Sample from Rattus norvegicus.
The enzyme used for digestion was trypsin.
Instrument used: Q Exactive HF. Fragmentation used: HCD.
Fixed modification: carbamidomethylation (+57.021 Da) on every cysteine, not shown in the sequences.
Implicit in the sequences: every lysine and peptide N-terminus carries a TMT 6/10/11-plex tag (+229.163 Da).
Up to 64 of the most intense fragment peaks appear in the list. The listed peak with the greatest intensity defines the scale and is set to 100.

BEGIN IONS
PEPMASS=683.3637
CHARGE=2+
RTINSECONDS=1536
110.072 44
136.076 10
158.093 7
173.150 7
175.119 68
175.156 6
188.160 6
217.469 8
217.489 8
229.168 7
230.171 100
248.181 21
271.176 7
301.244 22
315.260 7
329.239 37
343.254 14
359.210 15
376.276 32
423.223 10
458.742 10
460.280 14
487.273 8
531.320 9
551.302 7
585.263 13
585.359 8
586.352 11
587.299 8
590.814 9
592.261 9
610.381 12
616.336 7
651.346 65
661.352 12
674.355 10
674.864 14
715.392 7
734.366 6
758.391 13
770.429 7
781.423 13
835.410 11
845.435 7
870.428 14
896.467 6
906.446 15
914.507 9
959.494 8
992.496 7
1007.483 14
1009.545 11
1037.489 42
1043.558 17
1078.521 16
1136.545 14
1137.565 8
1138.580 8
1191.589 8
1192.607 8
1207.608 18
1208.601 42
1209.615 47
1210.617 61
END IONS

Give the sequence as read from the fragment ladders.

The precursor's neutral mass is 1364.713 Da, given m/z 683.3637 and charge 2+.

Beginning at water plus a proton (19.018), read the y ions from the C-terminus:
y1 175.119: +156.101 = R
y? 734.366: +559.247 = a stretch of undetermined residues
y? 835.410: +101.044 = T
y? 906.446: +71.036 = A
y? 1037.489: +131.043 = M
Gap between the last y ion and the whole peptide (MH+): 328.23 = V with the terminal +229.16

The b series is read from the N-terminus and starts from a proton (1.007):
b1 329.239: +328.232 = V with the terminal +229.16
b2 460.280: +131.041 = M
b3 531.320: +71.040 = A
b? 1007.483: +476.163 = a stretch of undetermined residues
b? 1078.521: +71.038 = A
Step from the final b ion to the whole peptide (MH+ - H2O): 269.19 = perhaps L/I + R (order unknown)

Across the two ladders, b 1007.483 to the complement of y 734.366: 375.12 = a stretch of undetermined residues
Across the two ladders, b 1078.521 to the complement of y 175.119: 113.09 = L/I

Combined: VMAT<375.12>ALR. These steps give only the mass of each gap. Read L as L or I.

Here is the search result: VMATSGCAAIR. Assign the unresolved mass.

The gap of 375.12 is SGC(cam)A, calculated 375.121.
The peptide's calculated mass is 1364.711 Da.

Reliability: 0.99
Marked peaks: whole tag at 230.171; y1 at 175.119; y10 at 1037.489; b1 at 329.239; a1 at 301.244; b9 at 1078.521; y9 at 906.446; b2 at 460.280; b8 at 1007.483; y8 at 835.410; precursor-18(2+) at 674.355; b3 at 531.320; y1-17 at 158.093; y2-17 at 271.176; y7 at 734.366